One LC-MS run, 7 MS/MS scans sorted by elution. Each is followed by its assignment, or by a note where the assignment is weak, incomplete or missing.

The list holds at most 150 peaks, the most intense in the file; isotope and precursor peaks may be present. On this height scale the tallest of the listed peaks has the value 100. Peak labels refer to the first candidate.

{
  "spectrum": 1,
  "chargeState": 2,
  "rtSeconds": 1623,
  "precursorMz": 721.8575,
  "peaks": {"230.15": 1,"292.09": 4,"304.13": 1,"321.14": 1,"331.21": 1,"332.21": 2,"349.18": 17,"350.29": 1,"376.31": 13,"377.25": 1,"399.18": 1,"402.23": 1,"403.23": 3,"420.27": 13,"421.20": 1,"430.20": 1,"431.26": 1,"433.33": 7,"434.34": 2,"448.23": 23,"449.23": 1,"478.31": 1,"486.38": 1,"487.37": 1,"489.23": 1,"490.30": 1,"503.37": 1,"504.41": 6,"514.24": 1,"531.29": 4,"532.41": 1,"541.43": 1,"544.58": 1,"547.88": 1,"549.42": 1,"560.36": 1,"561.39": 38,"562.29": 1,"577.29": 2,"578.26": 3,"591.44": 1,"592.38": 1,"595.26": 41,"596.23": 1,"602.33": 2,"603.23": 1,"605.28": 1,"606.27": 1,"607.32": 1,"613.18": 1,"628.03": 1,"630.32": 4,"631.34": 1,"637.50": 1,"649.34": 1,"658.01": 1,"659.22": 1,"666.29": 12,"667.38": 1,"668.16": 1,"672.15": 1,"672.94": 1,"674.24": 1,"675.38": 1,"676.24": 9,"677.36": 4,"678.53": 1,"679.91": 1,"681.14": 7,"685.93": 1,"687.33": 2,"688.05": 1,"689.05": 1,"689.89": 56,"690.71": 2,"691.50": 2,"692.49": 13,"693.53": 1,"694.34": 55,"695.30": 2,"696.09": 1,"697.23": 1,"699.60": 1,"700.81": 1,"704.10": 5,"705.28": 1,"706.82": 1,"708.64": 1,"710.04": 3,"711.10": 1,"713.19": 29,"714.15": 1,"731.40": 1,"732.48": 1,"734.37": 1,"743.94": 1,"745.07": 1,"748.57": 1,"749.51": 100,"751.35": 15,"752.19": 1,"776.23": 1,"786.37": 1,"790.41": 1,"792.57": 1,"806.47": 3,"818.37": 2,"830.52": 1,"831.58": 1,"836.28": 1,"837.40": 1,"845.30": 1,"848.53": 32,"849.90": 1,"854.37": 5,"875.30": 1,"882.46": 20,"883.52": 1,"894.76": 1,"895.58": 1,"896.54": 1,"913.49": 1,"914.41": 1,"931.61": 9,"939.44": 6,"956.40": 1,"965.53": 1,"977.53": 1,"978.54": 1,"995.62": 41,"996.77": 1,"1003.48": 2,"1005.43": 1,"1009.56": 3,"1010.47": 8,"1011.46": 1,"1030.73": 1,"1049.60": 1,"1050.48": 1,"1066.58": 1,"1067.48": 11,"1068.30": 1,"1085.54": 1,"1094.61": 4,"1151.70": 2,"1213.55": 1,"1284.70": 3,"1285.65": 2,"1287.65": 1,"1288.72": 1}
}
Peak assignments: nothing assigned
Proposed sequence: no reliable match
Observed mass: 1441.700 Da

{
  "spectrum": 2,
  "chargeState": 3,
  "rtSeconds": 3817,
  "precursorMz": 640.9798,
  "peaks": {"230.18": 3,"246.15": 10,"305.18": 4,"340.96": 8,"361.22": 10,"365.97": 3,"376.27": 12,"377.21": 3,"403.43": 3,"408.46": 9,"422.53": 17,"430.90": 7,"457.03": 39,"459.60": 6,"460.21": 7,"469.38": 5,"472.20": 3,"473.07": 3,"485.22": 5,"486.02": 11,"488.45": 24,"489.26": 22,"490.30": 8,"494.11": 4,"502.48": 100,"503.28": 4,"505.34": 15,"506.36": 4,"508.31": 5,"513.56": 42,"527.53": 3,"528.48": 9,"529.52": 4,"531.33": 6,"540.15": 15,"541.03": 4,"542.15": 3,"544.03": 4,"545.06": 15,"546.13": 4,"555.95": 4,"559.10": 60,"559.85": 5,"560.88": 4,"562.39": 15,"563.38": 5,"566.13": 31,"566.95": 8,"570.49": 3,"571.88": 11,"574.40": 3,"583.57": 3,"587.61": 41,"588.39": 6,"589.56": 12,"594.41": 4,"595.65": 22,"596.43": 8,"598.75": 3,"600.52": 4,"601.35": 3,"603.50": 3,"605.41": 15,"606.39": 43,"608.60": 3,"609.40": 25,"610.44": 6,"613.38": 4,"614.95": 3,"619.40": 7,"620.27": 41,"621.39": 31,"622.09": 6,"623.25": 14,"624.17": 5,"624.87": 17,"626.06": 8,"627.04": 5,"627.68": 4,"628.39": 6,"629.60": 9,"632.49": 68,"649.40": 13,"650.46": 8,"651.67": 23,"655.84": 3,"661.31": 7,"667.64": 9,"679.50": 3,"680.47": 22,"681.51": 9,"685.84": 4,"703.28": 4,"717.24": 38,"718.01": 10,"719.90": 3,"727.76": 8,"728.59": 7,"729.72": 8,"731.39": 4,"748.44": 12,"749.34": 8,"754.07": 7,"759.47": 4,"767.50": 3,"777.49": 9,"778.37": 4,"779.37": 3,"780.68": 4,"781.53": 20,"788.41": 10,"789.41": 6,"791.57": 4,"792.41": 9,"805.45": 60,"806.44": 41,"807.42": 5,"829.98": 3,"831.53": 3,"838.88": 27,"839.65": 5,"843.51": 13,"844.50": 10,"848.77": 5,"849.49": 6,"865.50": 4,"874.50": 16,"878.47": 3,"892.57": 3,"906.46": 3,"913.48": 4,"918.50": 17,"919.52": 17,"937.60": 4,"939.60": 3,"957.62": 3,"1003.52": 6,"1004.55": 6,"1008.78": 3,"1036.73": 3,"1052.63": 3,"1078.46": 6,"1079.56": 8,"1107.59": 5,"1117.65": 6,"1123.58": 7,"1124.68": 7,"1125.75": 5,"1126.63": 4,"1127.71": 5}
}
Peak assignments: {"246.15": "y2", "361.22": "y3", "422.53": "b5 2+", "489.26": "y4", "490.30": "y4 M+1", "502.48": "b6 2+", "559.10": "b7 2+", "587.61": "b8 2+", "609.40": "b3", "610.44": "b3 M+1", "620.27": "y5", "651.67": "b9 2+", "680.47": "b4", "681.51": "b4 M+1", "717.24": "b10 2+", "748.44": "y6", "788.41": "y7-NH3", "789.41": "y7-NH3 M+1", "805.45": "y7", "843.51": "b5", "918.50": "y8", "1003.52": "b6", "1078.46": "y9"}
Proposed sequence: [TMT6plex]-HELAYC[Carbamidomethyl]LGQMQDAR (firm)
Modified residues: a TMT 6/10/11-plex tag on the N-terminus and carbamidomethylation on C6
Intensity explained: 34%
Observed mass: 1919.918 Da

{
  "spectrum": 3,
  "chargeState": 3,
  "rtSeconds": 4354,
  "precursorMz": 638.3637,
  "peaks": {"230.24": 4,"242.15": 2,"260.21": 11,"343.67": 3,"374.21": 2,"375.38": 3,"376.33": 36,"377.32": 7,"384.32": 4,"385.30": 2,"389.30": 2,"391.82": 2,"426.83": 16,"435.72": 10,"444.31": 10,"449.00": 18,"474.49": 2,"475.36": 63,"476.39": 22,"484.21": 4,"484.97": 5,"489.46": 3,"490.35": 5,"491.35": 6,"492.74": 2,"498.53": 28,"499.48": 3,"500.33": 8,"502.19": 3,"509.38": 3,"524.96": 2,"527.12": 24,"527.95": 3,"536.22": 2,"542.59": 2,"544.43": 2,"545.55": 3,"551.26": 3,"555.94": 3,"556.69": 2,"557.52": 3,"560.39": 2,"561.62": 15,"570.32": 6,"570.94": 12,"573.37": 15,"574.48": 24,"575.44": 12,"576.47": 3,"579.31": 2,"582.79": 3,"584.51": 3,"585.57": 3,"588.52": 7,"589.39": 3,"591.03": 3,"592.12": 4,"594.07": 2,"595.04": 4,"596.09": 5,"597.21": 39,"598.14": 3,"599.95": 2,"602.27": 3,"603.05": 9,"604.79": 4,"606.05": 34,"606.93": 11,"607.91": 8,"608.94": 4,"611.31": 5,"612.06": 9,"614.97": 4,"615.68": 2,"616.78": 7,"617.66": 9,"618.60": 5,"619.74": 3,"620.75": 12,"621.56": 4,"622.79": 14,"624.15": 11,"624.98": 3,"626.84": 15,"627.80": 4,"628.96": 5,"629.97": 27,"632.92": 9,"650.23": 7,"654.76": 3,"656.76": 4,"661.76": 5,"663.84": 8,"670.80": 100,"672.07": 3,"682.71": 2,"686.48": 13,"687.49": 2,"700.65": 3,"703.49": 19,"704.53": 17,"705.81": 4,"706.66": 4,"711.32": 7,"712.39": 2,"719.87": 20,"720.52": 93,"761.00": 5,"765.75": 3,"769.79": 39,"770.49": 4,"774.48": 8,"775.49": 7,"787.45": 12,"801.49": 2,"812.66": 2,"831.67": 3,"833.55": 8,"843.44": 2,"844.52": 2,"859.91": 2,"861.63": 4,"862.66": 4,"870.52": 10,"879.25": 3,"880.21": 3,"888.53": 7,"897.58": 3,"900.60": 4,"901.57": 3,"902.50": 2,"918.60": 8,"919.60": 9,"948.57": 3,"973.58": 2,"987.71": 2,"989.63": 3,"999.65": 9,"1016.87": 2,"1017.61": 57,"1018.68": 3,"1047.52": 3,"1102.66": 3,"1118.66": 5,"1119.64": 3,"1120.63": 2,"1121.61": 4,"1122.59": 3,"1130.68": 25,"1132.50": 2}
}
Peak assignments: nothing assigned
Proposed sequence: no reliable match
Observed mass: 1912.069 Da

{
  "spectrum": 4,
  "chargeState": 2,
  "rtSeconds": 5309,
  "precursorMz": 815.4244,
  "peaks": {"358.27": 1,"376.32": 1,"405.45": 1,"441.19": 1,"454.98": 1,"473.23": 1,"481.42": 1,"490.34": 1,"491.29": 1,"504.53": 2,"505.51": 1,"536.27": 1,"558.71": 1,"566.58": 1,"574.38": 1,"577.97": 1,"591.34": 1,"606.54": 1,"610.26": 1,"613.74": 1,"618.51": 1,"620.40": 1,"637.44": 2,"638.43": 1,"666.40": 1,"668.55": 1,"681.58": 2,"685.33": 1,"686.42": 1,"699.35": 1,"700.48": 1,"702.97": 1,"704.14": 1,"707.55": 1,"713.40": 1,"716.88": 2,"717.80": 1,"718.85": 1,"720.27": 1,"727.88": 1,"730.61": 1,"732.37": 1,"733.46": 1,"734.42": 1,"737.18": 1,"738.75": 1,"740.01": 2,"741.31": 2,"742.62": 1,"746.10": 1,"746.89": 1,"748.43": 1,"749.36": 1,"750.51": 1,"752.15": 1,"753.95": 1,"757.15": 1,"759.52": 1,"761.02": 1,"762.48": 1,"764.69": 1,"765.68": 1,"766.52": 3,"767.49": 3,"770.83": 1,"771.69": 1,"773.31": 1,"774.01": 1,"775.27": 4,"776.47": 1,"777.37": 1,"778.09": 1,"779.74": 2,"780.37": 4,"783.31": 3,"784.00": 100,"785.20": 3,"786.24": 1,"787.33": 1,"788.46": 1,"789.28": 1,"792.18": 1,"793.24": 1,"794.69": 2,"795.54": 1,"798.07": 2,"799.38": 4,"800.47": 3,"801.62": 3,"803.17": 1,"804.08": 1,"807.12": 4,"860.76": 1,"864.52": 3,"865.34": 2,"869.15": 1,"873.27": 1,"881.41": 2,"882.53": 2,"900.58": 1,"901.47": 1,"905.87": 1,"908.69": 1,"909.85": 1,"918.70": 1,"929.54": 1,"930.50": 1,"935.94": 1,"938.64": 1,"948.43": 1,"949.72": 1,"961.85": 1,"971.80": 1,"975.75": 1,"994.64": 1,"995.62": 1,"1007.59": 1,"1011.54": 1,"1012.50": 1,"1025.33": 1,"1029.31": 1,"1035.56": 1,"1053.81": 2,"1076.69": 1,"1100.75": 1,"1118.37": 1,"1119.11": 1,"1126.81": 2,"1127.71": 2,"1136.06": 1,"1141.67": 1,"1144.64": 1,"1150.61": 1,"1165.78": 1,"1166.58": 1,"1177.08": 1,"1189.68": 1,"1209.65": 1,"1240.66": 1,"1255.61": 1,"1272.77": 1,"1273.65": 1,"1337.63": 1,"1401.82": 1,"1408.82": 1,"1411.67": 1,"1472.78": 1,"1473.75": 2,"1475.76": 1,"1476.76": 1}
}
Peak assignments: {"766.52": "y4"}
Proposed sequence: [TMT6plex]-QM[Oxidation]MIDEFNK[TMT6plex] (tentative); alternatively [TMT6plex]-QMM[Oxidation]IDEFNK[TMT6plex] (tentative)
Localization is not certain.
Observed mass: 1628.834 Da

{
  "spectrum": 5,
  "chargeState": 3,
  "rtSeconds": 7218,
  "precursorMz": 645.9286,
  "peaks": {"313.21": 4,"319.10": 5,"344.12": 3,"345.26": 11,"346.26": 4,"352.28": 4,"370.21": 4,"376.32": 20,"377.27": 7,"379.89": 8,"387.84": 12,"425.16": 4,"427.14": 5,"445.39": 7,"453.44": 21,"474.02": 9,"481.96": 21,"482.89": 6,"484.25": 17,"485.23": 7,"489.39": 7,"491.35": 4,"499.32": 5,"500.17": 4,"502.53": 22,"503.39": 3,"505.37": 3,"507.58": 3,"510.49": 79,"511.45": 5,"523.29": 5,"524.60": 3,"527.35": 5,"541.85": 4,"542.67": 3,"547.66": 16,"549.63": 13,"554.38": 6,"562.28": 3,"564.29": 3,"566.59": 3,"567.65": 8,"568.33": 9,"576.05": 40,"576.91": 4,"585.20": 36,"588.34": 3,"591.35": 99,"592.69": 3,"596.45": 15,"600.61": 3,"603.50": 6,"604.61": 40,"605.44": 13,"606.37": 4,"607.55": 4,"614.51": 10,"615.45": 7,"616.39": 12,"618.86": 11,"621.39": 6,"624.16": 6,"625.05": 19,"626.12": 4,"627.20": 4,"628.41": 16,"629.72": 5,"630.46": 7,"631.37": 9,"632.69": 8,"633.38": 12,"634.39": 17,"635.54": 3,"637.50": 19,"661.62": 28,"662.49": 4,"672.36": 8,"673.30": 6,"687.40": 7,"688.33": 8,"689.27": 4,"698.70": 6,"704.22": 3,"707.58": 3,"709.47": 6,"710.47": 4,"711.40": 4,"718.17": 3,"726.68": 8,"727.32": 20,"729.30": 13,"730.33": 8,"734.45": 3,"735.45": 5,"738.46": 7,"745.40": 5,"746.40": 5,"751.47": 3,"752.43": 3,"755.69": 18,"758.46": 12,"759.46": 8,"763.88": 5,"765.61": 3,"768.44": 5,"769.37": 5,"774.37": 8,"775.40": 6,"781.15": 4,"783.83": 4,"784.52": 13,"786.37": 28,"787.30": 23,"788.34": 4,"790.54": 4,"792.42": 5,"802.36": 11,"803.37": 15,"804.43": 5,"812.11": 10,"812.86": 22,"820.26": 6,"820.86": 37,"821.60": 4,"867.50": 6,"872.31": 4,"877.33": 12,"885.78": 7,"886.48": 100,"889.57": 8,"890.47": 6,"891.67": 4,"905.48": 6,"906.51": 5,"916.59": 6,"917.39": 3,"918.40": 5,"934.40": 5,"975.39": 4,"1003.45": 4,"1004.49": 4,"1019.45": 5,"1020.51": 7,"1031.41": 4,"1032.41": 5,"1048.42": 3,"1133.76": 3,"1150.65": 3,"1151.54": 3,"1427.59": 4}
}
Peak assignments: {"313.21": "y2", "345.26": "b1", "370.21": "y3", "427.14": "y4", "453.44": "b7 2+", "481.96": "b8 2+", "484.25": "y5", "485.23": "y5 M+1", "499.32": "b3", "510.49": "b9 2+", "576.05": "b10 2+", "604.61": "b11 2+", "661.62": "b13 2+", "672.36": "y7", "687.40": "b5", "726.68": "b14 2+", "729.30": "y8", "730.33": "y8 M+1", "755.69": "b15 2+", "758.46": "b6", "786.37": "y9", "803.37": "b17-H2O 2+", "905.48": "b7", "1019.45": "b9", "1031.41": "y12"}
Proposed sequence: [TMT6plex]-DPGMGAM[Oxidation]GGMGGGMGGGM[Oxidation]F (fair); alternatively [TMT6plex]-DPGM[Oxidation]GAMGGMGGGMGGGM[Oxidation]F (speculative)
Localization is not certain.
Observed mass: 1934.764 Da

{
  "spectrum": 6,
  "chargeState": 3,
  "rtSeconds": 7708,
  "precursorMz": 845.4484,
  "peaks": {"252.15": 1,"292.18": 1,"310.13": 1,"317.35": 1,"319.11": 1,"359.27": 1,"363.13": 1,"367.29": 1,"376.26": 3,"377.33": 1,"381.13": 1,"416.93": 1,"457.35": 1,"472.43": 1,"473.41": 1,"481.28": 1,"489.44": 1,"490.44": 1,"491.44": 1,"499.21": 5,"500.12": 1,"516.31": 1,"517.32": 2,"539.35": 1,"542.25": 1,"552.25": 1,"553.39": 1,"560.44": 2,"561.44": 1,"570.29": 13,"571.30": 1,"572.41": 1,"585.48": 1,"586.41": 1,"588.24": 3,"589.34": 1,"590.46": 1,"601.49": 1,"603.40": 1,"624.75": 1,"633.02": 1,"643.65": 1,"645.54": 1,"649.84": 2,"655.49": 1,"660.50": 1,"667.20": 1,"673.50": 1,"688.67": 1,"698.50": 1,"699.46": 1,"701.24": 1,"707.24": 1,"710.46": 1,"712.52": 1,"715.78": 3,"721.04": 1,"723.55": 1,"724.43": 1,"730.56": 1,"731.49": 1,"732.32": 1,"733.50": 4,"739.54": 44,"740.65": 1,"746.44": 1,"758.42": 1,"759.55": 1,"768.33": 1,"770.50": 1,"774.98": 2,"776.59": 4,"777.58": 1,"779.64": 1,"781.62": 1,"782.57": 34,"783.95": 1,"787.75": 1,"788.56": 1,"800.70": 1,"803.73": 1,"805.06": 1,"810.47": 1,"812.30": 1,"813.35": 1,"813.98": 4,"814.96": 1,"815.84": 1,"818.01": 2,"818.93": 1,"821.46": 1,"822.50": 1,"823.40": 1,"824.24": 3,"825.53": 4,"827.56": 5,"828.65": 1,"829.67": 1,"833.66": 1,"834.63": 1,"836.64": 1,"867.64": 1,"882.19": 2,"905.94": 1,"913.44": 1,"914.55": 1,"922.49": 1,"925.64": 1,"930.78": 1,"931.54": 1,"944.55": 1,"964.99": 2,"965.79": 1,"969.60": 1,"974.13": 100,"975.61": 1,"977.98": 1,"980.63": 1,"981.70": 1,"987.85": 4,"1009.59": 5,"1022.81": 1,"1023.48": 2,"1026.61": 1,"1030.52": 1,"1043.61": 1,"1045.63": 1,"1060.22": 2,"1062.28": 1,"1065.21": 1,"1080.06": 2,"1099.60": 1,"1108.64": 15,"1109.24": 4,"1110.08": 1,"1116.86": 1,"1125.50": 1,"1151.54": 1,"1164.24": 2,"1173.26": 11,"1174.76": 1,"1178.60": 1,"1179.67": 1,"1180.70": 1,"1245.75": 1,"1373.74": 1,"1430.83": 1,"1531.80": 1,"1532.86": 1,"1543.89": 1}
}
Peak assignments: {"376.26": "y1", "377.33": "y1 M+1", "499.21": "b4-H2O", "500.12": "b4-H2O M+1", "570.29": "b5-H2O", "571.30": "b5-H2O M+1", "588.24": "b5", "589.34": "b5 M+1", "733.50": "y2", "739.54": "y16 3+", "782.57": "y17 3+", "825.53": "y10 2+", "974.13": "y13 2+", "1009.59": "y14 2+", "1108.64": "y16 2+", "1164.24": "y17-H2O 2+", "1173.26": "y17 2+"}
Proposed sequence: [Acetyl]-M[Oxidation]EPTAPSLTEEDLTEVK[TMT6plex]K[TMT6plex] (firm)
Modified residues: acetylation on the N-terminus, oxidation on M1, a TMT 6/10/11-plex tag on K17 and a TMT 6/10/11-plex tag on K18
Intensity explained: 66%
Observed mass: 2533.323 Da

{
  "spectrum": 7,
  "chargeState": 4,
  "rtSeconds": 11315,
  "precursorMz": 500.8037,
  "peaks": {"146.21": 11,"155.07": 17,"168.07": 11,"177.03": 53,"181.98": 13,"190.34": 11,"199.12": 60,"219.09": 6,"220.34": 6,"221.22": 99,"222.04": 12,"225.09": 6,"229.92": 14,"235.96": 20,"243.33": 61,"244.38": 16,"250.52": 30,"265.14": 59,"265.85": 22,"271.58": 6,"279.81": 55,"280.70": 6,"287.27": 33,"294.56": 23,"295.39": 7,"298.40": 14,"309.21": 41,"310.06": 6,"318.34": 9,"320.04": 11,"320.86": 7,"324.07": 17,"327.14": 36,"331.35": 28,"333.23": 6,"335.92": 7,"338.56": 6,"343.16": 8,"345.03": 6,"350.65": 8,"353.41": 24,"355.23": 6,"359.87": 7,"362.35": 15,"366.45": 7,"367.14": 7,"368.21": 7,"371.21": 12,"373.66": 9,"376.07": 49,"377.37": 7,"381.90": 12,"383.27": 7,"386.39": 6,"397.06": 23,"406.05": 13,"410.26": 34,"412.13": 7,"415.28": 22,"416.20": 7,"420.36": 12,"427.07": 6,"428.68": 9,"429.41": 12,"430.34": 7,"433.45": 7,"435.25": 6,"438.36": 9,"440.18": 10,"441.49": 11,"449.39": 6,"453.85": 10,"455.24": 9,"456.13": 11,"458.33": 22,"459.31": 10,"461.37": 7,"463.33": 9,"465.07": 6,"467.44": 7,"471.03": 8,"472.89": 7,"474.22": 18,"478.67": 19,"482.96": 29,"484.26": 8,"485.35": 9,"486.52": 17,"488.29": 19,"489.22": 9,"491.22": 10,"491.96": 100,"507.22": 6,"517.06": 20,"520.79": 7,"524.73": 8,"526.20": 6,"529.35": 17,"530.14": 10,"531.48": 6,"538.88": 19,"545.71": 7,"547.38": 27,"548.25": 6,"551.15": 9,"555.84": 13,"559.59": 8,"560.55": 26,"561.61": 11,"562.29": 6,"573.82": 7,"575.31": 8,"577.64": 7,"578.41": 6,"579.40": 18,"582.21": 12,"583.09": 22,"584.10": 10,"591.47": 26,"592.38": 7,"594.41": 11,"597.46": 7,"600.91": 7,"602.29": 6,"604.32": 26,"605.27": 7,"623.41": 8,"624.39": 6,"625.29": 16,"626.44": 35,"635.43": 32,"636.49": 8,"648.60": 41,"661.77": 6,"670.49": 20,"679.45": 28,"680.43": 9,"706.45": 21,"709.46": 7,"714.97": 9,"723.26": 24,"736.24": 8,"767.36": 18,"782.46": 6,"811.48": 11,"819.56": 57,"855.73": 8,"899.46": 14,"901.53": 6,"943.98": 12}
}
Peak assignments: nothing assigned
Proposed sequence: none found
Observed mass: 1999.186 Da

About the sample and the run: The material is from Homo sapiens. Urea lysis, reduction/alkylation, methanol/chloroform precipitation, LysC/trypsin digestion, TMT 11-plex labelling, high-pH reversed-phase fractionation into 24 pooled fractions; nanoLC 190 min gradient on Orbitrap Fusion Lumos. Sample details: run type: fraction series; strain: Jurkat; material: cells; health: T-cell acute lymphoblastic leukemia cell line; time: 4 hours; tmt channels: vehicle (DMSO) x3, ALV1 1 µM, ALV2 1 µM; fraction: 22. Enzyme: trypsin. Mass spectrometer Orbitrap Fusion Lumos, fragmentation CID. Fragments were measured at unit resolution, so match them within 0.5 m/z.